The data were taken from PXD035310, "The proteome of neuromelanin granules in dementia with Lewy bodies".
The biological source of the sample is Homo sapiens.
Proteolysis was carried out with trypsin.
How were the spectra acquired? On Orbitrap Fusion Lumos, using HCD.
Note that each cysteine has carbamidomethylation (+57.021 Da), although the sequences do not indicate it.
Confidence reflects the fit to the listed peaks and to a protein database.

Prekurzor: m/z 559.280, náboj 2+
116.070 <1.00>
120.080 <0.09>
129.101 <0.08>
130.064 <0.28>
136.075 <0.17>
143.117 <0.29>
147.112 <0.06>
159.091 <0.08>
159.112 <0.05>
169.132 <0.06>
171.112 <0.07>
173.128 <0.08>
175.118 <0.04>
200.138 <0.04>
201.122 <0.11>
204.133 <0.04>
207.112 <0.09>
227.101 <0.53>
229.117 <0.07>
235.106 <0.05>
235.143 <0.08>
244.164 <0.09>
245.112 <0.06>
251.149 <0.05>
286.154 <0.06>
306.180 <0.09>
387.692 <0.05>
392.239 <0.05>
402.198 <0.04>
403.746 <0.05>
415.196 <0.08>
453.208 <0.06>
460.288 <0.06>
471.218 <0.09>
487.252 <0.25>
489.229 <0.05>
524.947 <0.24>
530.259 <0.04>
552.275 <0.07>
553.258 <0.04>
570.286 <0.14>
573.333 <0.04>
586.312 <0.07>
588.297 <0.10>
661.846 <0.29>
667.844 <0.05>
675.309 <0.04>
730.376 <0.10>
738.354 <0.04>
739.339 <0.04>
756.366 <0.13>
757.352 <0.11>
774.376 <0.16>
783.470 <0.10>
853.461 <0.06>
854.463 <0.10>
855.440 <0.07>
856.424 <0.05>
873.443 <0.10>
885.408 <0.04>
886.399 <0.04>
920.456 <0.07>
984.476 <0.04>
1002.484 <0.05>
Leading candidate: VTNSSVWVEP (99%)
Modifications: none
Chemical formula: C50H76N12O17
Calculated monoisotopic mass: 1116.5451 Da
Matched intensity: 47%
Bond coverage: 7 of 9
Peak annotations: y1 116.070, imm. W 159.091, a2 173.128, b2 201.122, y2-H2O 227.101, internal-VE 229.117, y2 245.112, internal-VW 286.154, b4 402.198, internal-WVE 415.196, b5-H2O 471.218, b5 489.229, y4 530.259, b6-H2O 570.286, b6 588.297, b7-H2O 756.366, b7-NH3 757.352, b7 774.376, b8-H2O 855.440, b8-NH3 856.424, b8 873.443, b9-H2O 984.476, b9 1002.484